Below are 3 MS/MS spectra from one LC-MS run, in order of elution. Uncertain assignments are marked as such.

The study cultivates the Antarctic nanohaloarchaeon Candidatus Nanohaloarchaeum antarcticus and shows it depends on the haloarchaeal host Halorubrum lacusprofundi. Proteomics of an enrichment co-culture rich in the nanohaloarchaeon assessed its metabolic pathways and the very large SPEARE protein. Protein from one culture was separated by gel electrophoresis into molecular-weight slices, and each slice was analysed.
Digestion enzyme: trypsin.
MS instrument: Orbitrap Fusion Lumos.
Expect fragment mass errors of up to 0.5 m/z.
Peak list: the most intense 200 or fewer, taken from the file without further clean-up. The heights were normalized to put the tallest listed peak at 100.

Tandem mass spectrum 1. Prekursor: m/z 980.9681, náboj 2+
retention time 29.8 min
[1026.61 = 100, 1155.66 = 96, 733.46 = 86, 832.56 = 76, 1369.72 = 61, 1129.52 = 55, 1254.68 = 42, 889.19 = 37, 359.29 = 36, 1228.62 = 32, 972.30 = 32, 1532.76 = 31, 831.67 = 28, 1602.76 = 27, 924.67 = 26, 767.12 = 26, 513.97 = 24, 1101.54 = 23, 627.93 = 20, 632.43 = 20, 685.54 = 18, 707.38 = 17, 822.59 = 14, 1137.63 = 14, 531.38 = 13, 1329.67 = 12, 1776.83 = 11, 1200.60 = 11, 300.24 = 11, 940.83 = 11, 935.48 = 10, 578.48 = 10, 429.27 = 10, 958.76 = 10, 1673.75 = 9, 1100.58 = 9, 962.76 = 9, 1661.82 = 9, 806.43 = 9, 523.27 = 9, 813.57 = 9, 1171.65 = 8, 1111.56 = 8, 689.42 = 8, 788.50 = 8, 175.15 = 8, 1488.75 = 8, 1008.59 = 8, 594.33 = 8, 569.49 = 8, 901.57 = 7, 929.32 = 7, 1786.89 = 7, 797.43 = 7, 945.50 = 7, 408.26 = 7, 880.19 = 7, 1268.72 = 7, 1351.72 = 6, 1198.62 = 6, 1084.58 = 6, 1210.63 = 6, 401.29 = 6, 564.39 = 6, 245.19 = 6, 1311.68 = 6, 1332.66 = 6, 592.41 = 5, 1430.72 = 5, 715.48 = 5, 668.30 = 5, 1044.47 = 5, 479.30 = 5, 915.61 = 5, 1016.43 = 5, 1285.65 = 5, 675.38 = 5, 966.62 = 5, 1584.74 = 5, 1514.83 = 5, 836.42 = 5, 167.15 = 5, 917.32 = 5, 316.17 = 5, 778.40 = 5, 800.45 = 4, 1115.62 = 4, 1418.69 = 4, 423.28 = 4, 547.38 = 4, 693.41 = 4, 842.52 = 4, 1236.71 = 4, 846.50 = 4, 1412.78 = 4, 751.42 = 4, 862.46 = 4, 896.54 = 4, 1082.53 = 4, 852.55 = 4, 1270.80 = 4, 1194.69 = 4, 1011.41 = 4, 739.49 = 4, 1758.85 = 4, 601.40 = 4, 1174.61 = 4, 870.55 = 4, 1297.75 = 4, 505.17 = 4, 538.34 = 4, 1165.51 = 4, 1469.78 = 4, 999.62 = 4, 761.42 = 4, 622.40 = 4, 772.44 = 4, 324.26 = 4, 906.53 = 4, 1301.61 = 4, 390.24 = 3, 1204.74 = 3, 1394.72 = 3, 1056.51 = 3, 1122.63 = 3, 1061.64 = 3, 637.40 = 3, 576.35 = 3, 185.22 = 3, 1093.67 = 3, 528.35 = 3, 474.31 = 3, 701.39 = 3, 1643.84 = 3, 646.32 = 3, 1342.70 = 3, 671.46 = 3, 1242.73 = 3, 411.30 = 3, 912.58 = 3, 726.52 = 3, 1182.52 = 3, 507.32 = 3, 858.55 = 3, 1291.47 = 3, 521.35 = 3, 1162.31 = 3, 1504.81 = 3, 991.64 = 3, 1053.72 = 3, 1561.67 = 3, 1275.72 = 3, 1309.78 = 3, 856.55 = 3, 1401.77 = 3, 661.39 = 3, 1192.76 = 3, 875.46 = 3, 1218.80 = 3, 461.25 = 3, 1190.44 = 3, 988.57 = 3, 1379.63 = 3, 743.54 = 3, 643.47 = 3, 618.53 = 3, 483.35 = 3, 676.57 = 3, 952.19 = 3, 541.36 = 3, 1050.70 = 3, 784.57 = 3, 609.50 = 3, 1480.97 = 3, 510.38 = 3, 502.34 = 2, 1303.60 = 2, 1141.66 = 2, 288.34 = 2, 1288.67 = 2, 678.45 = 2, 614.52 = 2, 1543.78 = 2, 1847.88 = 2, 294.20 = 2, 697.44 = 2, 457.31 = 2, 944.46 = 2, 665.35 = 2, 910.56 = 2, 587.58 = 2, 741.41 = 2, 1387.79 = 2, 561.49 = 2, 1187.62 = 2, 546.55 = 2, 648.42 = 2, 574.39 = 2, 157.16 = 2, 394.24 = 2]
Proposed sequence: LADEYDVEH[Carbamidomethyl]VTTGDALR
Confidence: 90%
Peak annotations:
| m/z | ion |
|---|---|
| 175.15 | y1 |
| 288.34 | y2 |
| 359.29 | y3 |
| 474.31 | y4 |
| 531.38 | y5 |
| 632.43 | y6 |
| 733.46 | y7 |
| 832.56 | y8 |
| 1026.61 | y9 |
| 513.97 | y9++ |
| 1155.66 | y10 |
| 578.48 | y10++ |
| 1254.68 | y11 |
| 627.93 | y11++ |
| 1369.72 | y12 |
| 685.54 | y12++ |
| 1532.76 | y13 |
| 767.12 | y13++ |
| 1661.82 | y14 |
| 831.67 | y14++ |
| 1776.83 | y15 |
| 889.19 | y15++ |
| 1847.88 | y16 |
| 924.67 | y16++ |
| 185.22 | b2 |
| 300.24 | b3 |
| 429.27 | b4 |
| 592.41 | b5 |
| 707.38 | b6 |
| 806.43 | b7 |
| 935.48 | b8 |
| 1129.52 | b9 |
| 1228.62 | b10 |
| 1329.67 | b11 |
| 1430.72 | b12 |
| 1602.76 | b14 |
| 1673.75 | b15 |
| 1786.89 | b16 |
| 457.31 | y4-NH3 |
| 715.48 | y7-H2O |
| 1008.59 | y9-H2O |
| 1137.63 | y10-H2O |
| 1236.71 | y11-H2O |
| 1351.72 | y12-H2O |
| 1514.83 | y13-H2O |
| 1643.84 | y14-H2O |
| 822.59 | y14-H2O++ |
| 167.15 | b2-H2O |
| 411.30 | b4-H2O |
| 574.39 | b5-H2O |
| 689.42 | b6-H2O |
| 788.50 | b7-H2O |
| 1111.56 | b9-H2O |
| 1210.63 | b10-H2O |
| 1311.68 | b11-H2O |
| 1412.78 | b12-H2O |
| 1469.78 | b13-H2O |
| 1584.74 | b14-H2O |
| 401.29 | a4 |
| 564.39 | a5 |
| 778.40 | a7 |
| 1101.54 | a9 |
| 1200.60 | a10 |
| 972.30 | precursor-H2O++ |

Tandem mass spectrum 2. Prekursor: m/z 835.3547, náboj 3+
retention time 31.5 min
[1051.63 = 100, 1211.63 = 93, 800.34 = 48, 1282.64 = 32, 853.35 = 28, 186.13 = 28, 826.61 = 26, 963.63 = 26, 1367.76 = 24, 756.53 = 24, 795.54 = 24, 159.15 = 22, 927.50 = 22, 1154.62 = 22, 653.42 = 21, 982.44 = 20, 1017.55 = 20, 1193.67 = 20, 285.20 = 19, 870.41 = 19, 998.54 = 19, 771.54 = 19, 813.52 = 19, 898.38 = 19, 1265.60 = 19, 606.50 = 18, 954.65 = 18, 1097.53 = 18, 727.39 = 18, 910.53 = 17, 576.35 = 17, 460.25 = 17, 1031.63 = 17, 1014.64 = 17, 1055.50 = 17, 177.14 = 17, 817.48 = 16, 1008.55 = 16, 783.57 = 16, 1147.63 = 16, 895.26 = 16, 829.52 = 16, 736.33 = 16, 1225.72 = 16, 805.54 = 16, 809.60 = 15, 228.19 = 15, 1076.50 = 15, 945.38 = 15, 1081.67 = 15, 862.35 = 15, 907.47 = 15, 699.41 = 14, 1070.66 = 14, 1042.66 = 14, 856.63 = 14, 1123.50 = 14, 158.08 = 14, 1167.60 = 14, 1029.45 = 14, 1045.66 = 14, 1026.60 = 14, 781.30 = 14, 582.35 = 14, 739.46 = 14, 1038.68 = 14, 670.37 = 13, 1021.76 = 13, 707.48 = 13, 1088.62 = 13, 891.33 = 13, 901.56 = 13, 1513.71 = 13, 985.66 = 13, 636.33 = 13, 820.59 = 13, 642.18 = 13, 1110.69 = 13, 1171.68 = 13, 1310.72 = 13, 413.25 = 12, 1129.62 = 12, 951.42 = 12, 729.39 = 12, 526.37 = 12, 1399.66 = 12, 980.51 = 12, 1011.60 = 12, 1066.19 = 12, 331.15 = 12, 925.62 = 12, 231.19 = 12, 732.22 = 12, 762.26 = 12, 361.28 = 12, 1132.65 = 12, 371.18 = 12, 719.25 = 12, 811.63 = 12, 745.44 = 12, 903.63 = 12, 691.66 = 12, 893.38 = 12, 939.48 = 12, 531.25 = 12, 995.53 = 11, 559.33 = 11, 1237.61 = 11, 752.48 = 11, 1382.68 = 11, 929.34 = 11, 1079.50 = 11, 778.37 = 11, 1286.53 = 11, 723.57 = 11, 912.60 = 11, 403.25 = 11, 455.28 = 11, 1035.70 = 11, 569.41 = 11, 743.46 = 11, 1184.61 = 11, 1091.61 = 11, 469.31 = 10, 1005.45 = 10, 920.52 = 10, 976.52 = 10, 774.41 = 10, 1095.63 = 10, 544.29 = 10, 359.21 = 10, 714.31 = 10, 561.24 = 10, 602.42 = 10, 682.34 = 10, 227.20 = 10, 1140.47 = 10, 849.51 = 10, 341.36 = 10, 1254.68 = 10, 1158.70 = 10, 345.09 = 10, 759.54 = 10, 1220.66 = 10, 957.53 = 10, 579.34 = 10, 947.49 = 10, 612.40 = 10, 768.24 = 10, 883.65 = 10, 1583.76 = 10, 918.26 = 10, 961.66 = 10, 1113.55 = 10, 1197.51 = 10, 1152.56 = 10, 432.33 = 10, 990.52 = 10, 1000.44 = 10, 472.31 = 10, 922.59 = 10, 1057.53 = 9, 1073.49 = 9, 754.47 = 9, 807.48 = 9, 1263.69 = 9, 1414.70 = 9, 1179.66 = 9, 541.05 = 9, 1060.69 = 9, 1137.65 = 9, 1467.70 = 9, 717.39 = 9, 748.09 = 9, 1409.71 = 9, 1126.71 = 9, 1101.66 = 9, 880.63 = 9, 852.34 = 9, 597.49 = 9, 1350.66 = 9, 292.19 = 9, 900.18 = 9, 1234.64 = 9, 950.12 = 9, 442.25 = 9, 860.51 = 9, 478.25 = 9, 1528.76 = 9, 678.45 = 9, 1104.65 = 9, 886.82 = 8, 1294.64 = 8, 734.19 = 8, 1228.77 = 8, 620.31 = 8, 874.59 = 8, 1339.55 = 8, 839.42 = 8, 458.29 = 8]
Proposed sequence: [Carbamidomethyl]-GAVQYYKDNDAWDDNLTEGDSA
Confidence: 40%
Close rivals: something unlisted, 60%
Peak annotations:
| m/z | ion |
|---|---|
| 177.14 | y2 |
| 292.19 | y3 |
| 478.25 | y5 |
| 579.34 | y6 |
| 883.65 | y16++ |
| 1110.69 | y19++ |
| 186.13 | b2 |
| 285.20 | b3 |
| 413.25 | b4 |
| 576.35 | b5 |
| 739.46 | b6 |
| 982.44 | b8 |
| 1211.63 | b10 |
| 1282.64 | b11 |
| 1583.76 | b13 |
| 963.63 | b16++ |
| 460.25 | y5-H2O |
| 559.33 | b5-NH3 |
| 849.51 | b7-H2O |
| 1079.50 | b9-NH3 |
| 159.15 | W immonium |

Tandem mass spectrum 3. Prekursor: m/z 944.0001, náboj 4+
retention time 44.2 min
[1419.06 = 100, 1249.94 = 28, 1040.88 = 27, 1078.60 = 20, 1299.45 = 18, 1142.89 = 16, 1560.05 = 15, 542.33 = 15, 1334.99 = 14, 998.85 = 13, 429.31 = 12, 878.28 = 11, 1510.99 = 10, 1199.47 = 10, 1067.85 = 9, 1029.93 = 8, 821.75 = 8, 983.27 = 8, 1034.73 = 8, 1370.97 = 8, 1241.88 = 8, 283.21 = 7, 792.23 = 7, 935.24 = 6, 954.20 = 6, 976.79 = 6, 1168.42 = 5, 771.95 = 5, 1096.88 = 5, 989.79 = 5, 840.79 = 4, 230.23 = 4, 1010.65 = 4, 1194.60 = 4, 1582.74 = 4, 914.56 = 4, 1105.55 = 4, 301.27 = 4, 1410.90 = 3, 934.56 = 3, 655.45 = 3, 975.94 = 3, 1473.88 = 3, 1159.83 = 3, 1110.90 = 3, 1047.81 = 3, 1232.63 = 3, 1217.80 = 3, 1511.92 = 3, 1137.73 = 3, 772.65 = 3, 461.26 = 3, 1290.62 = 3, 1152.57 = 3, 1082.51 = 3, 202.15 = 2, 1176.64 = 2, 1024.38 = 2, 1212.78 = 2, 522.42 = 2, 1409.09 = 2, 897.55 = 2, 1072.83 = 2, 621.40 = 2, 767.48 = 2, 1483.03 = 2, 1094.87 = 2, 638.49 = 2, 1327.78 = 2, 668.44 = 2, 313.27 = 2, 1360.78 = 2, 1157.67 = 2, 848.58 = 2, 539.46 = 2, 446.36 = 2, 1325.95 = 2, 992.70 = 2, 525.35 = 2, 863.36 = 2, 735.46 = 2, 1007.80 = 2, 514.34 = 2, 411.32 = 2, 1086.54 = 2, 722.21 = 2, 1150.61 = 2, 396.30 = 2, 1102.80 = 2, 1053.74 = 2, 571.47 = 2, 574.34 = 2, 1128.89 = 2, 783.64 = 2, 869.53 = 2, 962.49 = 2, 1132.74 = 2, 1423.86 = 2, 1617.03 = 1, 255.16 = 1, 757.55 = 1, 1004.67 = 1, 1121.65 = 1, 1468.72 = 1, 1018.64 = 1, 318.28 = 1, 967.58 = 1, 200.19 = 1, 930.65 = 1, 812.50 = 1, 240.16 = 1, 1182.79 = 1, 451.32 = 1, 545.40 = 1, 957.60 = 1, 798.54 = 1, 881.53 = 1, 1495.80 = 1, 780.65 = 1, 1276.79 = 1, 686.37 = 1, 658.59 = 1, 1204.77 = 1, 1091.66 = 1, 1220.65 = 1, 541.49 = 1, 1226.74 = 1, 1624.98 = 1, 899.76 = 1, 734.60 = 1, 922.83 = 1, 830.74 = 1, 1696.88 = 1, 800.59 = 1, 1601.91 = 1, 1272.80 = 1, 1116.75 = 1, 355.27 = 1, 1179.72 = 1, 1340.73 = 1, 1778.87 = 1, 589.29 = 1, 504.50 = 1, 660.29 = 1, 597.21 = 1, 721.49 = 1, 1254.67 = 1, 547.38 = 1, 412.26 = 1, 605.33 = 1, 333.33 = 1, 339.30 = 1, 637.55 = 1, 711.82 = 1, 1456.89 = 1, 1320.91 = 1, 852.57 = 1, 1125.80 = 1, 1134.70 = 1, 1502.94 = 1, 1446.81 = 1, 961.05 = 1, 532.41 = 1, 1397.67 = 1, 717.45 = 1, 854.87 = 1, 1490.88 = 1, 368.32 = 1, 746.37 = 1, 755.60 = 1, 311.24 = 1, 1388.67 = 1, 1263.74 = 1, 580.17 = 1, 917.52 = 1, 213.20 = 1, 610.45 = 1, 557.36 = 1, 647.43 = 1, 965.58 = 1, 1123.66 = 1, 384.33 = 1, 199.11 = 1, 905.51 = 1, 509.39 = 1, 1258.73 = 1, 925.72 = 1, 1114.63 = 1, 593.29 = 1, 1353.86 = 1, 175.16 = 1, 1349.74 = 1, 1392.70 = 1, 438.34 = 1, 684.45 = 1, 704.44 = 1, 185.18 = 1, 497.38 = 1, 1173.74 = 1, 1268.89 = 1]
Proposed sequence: [Carbamidomethyl]-TAAQILPGQPAAVTLMSDAVRDSPLAVQFVEQHVR
Confidence: 70%
Close rivals: something unlisted, 30%
Peak annotations:
| m/z | ion |
|---|---|
| 668.44 | y5 |
| 767.48 | y6 |
| 914.56 | y7 |
| 1212.78 | y10 |
| 1142.89 | y20++ |
| 1199.47 | y21++ |
| 1249.94 | y22++ |
| 1299.45 | y23++ |
| 1334.99 | y24++ |
| 1419.06 | y26++ |
| 1483.03 | y27++ |
| 1560.05 | y29++ |
| 230.23 | b2 |
| 301.27 | b3 |
| 429.31 | b4 |
| 542.33 | b5 |
| 655.45 | b6 |
| 1034.73 | b10 |
| 1105.55 | b11 |
| 897.55 | y7-NH3 |
| 1473.88 | y27-H2O++ |
| 283.21 | b3-H2O |
| 202.15 | a2 |
| 983.27 | y27-H2O+++ or y27-NH3+++ |